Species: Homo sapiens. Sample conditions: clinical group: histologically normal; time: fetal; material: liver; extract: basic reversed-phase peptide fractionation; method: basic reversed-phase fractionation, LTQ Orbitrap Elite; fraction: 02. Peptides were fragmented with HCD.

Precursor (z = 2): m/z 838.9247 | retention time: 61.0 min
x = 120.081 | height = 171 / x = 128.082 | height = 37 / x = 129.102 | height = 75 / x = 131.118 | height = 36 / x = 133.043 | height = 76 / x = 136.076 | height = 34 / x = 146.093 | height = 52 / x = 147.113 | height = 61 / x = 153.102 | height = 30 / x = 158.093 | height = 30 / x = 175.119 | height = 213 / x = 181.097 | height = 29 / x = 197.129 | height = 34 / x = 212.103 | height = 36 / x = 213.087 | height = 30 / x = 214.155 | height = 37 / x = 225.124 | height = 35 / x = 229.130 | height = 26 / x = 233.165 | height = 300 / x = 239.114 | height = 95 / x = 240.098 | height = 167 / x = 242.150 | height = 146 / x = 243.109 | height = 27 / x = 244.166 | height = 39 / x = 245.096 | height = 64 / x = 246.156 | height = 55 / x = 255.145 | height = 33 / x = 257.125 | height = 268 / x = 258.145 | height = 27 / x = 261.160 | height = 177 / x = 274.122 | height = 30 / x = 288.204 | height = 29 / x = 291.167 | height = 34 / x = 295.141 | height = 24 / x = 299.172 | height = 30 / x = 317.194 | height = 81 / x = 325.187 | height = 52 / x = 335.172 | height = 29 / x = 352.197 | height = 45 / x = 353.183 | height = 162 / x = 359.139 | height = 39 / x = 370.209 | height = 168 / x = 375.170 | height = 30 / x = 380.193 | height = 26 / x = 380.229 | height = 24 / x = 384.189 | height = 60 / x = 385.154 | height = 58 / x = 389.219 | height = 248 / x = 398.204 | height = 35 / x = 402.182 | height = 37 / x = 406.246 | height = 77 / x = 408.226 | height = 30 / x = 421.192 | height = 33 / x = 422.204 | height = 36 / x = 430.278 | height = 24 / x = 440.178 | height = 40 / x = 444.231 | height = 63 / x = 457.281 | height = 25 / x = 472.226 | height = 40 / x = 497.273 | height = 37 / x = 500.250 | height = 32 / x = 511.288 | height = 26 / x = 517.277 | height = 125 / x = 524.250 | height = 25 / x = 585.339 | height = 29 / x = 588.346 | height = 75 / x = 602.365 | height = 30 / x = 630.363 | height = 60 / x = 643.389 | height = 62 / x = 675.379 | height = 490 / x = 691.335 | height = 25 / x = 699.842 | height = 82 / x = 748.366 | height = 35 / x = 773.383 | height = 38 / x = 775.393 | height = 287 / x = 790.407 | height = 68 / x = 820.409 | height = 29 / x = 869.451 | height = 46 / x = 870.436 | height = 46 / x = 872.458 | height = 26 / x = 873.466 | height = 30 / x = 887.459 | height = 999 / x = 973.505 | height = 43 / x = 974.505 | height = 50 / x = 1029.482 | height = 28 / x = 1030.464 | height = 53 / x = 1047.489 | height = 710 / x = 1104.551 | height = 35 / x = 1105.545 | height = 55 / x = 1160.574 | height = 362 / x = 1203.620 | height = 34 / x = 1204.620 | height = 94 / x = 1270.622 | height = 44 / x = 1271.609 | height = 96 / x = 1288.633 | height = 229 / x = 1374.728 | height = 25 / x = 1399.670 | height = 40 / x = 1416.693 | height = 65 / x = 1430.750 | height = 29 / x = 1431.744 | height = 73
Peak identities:
y1 +R 175.119
y2 +A 246.156
y3 +A 317.194
y4 +I 430.278
y6 +GT 588.346
y7 +S 675.379
y9^2 +PD 444.231
y10 +C[+57.0215] 1047.489
y10^2 524.250
y11 +L 1160.574
y12 +Q 1288.633
y13 +Q 1416.693
b2 +FL 261.160
b3 +Q 389.219
b4 +Q 517.277
b5 +L 630.363
y1-NH3 158.093
y2-NH3 229.130
y8-NH3 773.383
y9-H2O 869.451
y9-NH3 870.436
y10-H2O 1029.482
y10-NH3 1030.464
y12-H2O 1270.622
y12-NH3 1271.609
y13-NH3 1399.670
y13-H2O^2 699.842
b4-NH3 500.250
a2 233.165
a5 602.365
internal-PD 213.087
internal-LQ-CO 214.155
internal-LQ 242.150
internal-QQ 257.125
internal-LC[+57.0215] 274.122
internal-LQQ 370.209
internal-QLC[+57.0215] 402.182
immonium F 120.081
immonium C(cam) 133.043
Likeliest peptide: FLQQLC[+57.0215]PDSGTIAAR
Probability: 99%
Modifications: carbamidomethylation on C6; Elemental formula: C72H117N21O23S; Calculated mass: 1675.8352 Da; Precursor error: -0.2 ppm; Bond coverage: 11 of 14; Protein match: Galactokinase (GALK1, P51570); Residues: 152-166; Taxon: Homo sapiens; Precursor neutral mass: 1675.835 Da